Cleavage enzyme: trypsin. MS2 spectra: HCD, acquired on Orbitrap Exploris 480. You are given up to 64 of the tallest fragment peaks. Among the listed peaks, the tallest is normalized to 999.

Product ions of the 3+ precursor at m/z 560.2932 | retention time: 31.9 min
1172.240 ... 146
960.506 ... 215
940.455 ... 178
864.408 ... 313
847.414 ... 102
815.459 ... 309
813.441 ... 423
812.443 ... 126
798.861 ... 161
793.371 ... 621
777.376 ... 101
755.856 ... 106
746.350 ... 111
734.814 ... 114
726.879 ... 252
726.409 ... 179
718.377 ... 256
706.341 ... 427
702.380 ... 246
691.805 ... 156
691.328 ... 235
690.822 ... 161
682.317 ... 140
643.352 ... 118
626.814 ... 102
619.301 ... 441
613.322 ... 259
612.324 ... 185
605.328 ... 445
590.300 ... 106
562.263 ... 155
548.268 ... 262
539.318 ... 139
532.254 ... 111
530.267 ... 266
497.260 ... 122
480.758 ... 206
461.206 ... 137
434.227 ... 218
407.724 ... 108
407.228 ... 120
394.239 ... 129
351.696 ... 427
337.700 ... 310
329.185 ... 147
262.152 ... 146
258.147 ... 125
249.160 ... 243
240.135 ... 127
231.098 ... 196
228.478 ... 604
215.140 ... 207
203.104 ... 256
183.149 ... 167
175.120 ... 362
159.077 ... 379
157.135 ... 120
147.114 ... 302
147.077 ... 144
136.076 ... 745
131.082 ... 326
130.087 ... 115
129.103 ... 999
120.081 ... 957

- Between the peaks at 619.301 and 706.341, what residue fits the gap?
  Gap of 87.040 observed, consistent with residue mass 87.032 for serine (S).

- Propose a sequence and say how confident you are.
  YLKEAPLASSANGTEK (almost certain, 99%)

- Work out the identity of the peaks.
  y1-18 129.103
y1-17 130.087
imm Y 136.076
y1 147.114
a2 249.160
y2-18 258.147
int KEA 329.185
b6^2 351.696
y4 434.227
y5-18 530.267
y5 548.268
b5 605.328
y6 619.301
b6 702.380
y7 706.341
y8 793.371
b7 815.459
y9 864.408

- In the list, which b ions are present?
  b5, b6 and b7.

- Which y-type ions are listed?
  y1, y4, y5, y6, y7, y8 and y9.

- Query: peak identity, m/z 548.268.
  The ion at m/z 548.268 is y5, corresponding to the last 5 residues (NGTEK), charge 1+.